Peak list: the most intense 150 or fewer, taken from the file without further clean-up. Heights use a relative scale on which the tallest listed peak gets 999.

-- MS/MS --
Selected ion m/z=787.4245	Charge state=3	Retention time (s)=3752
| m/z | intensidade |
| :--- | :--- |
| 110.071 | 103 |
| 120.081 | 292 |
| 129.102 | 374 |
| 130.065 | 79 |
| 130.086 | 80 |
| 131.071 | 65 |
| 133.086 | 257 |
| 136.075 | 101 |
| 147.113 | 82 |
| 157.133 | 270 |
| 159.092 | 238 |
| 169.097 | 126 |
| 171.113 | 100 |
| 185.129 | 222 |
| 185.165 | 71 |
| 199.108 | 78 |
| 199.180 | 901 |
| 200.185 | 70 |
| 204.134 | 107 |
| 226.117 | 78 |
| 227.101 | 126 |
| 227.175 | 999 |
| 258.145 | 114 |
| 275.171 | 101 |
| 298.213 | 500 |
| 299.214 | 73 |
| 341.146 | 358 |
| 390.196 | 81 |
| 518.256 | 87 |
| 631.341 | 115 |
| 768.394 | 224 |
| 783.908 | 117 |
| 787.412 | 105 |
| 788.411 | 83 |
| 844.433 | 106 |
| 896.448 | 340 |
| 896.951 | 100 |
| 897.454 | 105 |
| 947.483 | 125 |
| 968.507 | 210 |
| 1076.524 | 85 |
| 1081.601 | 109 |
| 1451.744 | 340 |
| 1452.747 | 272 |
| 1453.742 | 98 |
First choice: LLALGTPENPSWLSLHLQDQK
Probability correct: 99%
Modified residues: none
Mass error: -0.8 ppm
Explained intensity: 79%
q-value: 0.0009
Protein: Sex hormone-binding globulin (SHBG, P04278)
Measured neutral mass: 2359.252 Da
Termini: one end was not made by the enzyme
Residues the ladder does not order: L4-T6, P7-N9, P10-W12, S14-L15
Fragment matches: 110.071 [immonium H], 129.102 [y1-H2O], 130.086 [y1-NH3], 147.113 [y1], 157.133 [LA-CO internal], 159.092 [immonium W], 171.113 [LG internal], 185.129 [LA internal], 199.108 [TP internal], 199.180 [a2], 200.185 [a2 iso1], 227.101 [PE internal], 227.175 [b2], 258.145 [y2-NH3], 275.171 [y2], 298.213 [b3], 299.214 [b3 iso1], 341.146 [PEN internal], 390.196 [y3], 518.256 [y4], 631.341 [y5], 768.394 [y6], 896.448 [y15^2], 896.951 [y15^2 iso1], 897.454 [y15^2 iso2], 968.507 [y8], 1081.601 [y9], 1451.744 [y12], 1452.747 [y12 iso1], 1453.742 [y12 iso2]

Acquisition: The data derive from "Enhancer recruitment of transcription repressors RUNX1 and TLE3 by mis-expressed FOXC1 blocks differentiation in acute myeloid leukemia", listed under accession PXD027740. Origin (species): Homo sapiens. Conditions of this sample: clinical group: acute myeloid leukemia; treatment: IgG isotype control pull-down; extract: RIME immunoprecipitate. The proteins were cleaved with trypsin. Instrument used: Q Exactive. Fragmentation used: HCD.